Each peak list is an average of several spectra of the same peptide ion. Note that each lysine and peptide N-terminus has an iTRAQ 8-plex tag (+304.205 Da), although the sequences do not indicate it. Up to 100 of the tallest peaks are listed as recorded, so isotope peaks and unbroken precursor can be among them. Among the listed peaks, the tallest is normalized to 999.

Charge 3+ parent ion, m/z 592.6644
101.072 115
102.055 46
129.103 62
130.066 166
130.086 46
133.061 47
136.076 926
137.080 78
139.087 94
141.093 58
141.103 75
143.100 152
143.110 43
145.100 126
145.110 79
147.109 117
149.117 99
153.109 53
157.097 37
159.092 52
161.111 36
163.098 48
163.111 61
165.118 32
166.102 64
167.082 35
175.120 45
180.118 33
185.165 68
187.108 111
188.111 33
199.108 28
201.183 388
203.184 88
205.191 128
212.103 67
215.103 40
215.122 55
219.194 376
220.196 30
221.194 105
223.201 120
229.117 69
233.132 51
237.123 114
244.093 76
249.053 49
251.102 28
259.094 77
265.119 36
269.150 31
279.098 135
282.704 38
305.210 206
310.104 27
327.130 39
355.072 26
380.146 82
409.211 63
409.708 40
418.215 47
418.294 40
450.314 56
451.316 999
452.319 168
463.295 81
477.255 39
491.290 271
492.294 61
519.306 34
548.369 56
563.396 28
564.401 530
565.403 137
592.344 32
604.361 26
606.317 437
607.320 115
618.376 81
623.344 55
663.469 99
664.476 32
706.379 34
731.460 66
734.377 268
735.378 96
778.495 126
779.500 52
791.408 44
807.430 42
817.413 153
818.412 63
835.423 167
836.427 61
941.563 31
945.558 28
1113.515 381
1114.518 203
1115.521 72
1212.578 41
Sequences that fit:
1. WDQTYDVIK (confident, 99%)
Modifications: only the fixed ones; Molecular formula: C68[13C]14H126N18[15N]2O23; Calculated mass: 1774.9715 Da; Protein: Formate dehydrogenase, nitrate-inducible, major subunit (fdnG, P24183); Position in protein: 531-539
Interpreted peaks: 451.316 [y1]; 136.076 [Y immonium]; 564.401 [y2]; 606.317 [b2]; 1113.515 [b6]; 491.290 [b1]; 734.377 [b3]; 305.210 [tag ion]; 1114.518 [b6 isotope]; 452.319 [y1 isotope]; 835.423 [b4]; 817.413 [b4-H2O]; 565.403 [y2 isotope]; 279.098 [int YD]; 778.495 [y4]; 607.320 [b2 isotope]; 101.072 [Q immonium]; 237.123 [int TY-CO]; 187.108 [int DV-CO]; 663.469 [y3]; 735.378 [b3 isotope]; 380.146 [int TYD]; 463.295 [a1]; 137.080 [Y immonium isotope]; 244.093 [int DQ]; 1115.521 [b6 2nd isotope]; 818.412 [b4-H2O isotope]; 492.294 [b1 isotope]; 836.427 [b4 isotope]; 159.092 [W immonium]; 779.500 [y4 isotope]; 807.430 [a4]; 1212.578 [b7]; 215.103 [int DV]; 282.704 [y2++]; 265.119 [int TY]; 706.379 [a3]; 188.111 [int DV-CO isotope]; 664.476 [y3 isotope]; 941.563 [y5]; 251.102 [int YD-CO]

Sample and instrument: The sample was taken from Escherichia coli. Fragmentation technique: HCD.